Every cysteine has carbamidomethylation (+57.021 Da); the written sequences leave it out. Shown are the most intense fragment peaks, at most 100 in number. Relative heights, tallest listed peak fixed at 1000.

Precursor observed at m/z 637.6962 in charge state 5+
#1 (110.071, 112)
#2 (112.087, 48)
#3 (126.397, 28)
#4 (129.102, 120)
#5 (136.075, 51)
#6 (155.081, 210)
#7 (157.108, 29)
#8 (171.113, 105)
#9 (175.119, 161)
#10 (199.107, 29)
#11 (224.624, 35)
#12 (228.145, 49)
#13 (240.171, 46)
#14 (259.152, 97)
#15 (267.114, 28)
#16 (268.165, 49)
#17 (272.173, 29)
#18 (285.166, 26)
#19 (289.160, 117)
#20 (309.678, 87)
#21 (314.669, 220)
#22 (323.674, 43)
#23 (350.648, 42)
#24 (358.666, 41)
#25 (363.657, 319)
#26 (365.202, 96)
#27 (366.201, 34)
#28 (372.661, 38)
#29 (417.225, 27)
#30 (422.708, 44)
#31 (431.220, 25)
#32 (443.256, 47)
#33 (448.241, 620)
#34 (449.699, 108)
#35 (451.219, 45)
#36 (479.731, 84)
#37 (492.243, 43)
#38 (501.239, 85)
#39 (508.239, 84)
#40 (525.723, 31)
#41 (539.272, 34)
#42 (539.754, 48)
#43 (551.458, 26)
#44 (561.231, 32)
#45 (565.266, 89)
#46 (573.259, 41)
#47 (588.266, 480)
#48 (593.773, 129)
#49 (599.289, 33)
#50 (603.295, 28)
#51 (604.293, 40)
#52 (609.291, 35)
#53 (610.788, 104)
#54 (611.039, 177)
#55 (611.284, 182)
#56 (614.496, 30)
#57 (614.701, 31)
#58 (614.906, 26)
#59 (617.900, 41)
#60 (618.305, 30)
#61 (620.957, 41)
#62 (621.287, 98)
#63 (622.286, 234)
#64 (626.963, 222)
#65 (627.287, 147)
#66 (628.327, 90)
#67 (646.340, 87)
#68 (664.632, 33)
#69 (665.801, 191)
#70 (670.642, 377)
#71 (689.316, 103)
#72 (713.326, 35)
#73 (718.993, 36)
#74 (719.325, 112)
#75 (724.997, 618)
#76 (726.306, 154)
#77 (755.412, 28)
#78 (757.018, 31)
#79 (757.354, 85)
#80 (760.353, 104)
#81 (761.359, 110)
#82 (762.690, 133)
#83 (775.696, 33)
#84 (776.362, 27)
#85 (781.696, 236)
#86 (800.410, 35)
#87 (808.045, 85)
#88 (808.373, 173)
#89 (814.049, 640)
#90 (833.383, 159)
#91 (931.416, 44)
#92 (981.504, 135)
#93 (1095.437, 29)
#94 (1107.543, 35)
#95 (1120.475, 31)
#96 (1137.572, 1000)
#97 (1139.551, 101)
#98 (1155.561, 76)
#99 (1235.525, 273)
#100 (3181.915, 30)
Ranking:
1) RAHT[Phospho]PTPGIYMGRPTHSGGGGGGGGGGGGGGGGRR as its M+1 isotope: high, 98%
Monoisotopic mass: 3182.4439 Da
Bond coverage: 19 of 34
Organism: Homo sapiens
Order not shown by the fragments: R1-A2, T4-T6, G12-R13, T15-H16, G25-R34
Marked peaks: immonium H at 110.071 | immonium R-NH3 at 112.087 | immonium Y at 136.075 | int(PG) at 155.081 | y1-H2O+ at 157.108 | int(GI) at 171.113 | y1+ at 175.119 | int(PT) at 199.107 | b4-H3PO4++ at 224.624 | b2+ at 228.145 | int(PGI) at 268.165 | b6-H3PO4++ at 323.674 | b6-H2O++ at 363.657 | b3+ at 365.202 | b6++ at 372.661 | y11++ at 422.708 | b4-H3PO4+ at 448.241 | b8++ at 449.699 | y12++ at 451.219 | y13++ at 479.731 | y14++ at 508.239 | y16++ at 565.266 | y17++ at 593.773 | prec-H3PO4^5 at 617.900 | y18++ at 622.286 | y24+++ at 626.963 | b6-H3PO4+ at 646.340 | y19++ at 665.801 | y25+++ at 670.642 | y26+++ at 724.997 | b6-H2O+ at 726.306 | y27+++ at 762.690 | y28+++ at 781.696 | b8-H3PO4+ at 800.410 | b14++ at 808.373 | y29+++ at 814.049 | y22++ at 833.383

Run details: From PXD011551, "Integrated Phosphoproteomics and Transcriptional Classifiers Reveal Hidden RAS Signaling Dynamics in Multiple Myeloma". The sample was prepared from Homo sapiens. The sample: health: multiple myeloma; strain: AMO-1; extract: phosphopeptide enrichment (Fe3+-IMAC). Peptides were produced with trypsin as the protease. Acquired on Q Exactive Plus with HCD.